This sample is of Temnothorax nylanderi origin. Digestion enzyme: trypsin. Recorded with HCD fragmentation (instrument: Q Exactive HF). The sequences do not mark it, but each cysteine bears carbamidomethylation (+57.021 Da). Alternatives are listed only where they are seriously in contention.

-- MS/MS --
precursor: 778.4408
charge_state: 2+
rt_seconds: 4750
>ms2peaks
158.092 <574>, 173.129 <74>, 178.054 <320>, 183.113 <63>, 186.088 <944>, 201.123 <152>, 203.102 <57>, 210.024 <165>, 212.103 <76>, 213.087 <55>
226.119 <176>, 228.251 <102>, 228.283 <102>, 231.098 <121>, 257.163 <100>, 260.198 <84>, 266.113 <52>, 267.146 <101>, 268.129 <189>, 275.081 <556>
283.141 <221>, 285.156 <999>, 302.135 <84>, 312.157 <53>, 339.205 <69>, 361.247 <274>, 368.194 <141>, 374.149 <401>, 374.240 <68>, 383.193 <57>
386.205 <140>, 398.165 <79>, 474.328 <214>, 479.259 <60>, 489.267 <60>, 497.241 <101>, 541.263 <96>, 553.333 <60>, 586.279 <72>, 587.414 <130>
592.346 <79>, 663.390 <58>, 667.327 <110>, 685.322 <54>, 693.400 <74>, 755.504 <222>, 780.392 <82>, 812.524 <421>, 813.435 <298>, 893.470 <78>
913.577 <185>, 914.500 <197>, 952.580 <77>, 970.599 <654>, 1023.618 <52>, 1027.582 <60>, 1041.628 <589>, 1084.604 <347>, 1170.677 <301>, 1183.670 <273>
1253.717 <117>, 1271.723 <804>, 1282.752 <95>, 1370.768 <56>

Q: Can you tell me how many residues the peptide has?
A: The peptide is 16 residues long.

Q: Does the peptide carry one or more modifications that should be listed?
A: None.

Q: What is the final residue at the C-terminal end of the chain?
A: Lysine, written K.

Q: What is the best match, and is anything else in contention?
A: NAVTEAGTGPALITIK (confidence 99%)

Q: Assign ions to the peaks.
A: 158.09 a2, 173.13 VT-28 internal, 183.11 VT-18 internal, 186.09 b2, 201.12 VT internal, 203.10 TE-28 internal, 213.09 TE-18 internal, 226.12 GPA internal, 231.10 TE internal, 257.16 a3, 260.20 y2, 267.15 b3-18, 268.13 b3-17, 285.16 b3, 302.14 TEA internal, 339.21 GPAL internal, 361.25 y3, 368.19 b4-18, 386.21 b4, 474.33 y4, 497.24 b5-18, 586.28 b6, 587.41 y5, 755.50 y7, 812.52 y8, 913.58 y9, 952.58 y10-18, 970.60 y10, 1023.62 y11-18, 1041.63 y11, 1170.68 y12, 1253.72 y13-18, 1271.72 y13
Likely also present: NCVVGITPNIDNIK (2+, m/z 778.91): 275.08 b2, 374.15 b3, 374.24 y3, 489.27 y4, 914.50 y8, 1027.58 y9, 1084.60 y10, 1183.67 y11